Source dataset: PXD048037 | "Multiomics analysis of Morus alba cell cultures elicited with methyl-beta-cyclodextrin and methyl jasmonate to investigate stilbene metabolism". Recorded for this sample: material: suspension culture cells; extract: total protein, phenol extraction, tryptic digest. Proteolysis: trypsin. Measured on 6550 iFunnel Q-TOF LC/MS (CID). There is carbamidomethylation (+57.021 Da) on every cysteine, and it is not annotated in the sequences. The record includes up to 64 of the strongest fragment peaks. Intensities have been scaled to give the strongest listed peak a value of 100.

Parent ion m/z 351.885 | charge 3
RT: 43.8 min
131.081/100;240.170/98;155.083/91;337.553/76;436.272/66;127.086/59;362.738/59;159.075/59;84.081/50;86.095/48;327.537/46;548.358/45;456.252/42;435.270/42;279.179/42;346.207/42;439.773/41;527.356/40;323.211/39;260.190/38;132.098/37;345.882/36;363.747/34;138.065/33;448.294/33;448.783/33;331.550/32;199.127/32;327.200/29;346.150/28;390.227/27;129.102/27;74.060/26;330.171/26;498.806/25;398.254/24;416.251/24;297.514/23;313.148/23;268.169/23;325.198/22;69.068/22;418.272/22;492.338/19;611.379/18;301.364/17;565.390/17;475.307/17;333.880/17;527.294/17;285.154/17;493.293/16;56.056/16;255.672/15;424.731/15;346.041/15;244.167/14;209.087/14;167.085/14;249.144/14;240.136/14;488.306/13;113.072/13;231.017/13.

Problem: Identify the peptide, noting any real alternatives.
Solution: {"GTK[+43.0058]ITLHLK": "90%"}

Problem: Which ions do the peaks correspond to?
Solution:
131.081 → a2
362.738 → y6^2
159.075 → b2
84.081 → Imm-K-17
86.095 → Imm-L/I
346.207 → precursor-17^3
439.773 → y7-17^2
260.190 → y2
345.882 → precursor-18^3
448.294 → y7^2
199.127 → y3^2
129.102 → y1-18
74.060 → y1^2
330.171 → b3
498.806 → y8^2
313.148 → b3-17
611.379 → y5
255.672 → y4^2